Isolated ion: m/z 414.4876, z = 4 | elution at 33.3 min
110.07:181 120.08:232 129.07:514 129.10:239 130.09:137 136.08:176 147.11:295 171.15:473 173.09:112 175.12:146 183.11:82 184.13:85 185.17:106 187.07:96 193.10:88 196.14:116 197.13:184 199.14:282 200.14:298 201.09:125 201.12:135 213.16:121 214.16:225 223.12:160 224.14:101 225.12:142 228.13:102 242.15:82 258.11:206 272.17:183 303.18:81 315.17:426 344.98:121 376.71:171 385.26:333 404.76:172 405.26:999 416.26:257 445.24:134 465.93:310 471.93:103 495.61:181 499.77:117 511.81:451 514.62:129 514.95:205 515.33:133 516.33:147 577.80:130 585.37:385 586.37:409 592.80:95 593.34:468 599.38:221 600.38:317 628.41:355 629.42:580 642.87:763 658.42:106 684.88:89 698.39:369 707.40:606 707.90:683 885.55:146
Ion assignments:
m/z 147.11: y1 +K
m/z 658.42: y5
m/z 885.55: y7 +NL
m/z 511.81: y8++ +H
m/z 593.34: y9++ +Y
m/z 642.87: y10++ +V
m/z 707.40: y11++ +E
m/z 471.93: y11+++
m/z 495.61: y12+++ +A
m/z 514.62: y13+++ +G
m/z 242.15: b3 +IGA
m/z 129.10: y1-H2O
m/z 130.09: y1-NH3
m/z 698.39: y11-H2O++
m/z 224.14: b3-H2O
m/z 214.16: a3
m/z 258.11: internal-GAE
m/z 110.07: imm H
m/z 136.08: imm Y
m/z 514.95: y13+++ isotope
m/z 707.90: y11++ isotope
Suggested sequence: IGAEVYHNLK[+57.0215]NVIK
Reliability: 70%
Close rivals: nothing close
Neutral mass: 1653.921 Da

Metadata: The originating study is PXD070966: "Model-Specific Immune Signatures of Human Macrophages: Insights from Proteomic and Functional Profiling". The material is from Homo sapiens. Sample conditions: material: PBMC-derived macrophages; treatment: IFN-gamma; dose: 10 ng/mL; time: 48 h; medium: RPMI-1640 with 5% human serum and M-CSF. Digestion protease: trypsin. Fragmentation was carried out by HCD, with Orbitrap Exploris 480 as the instrument.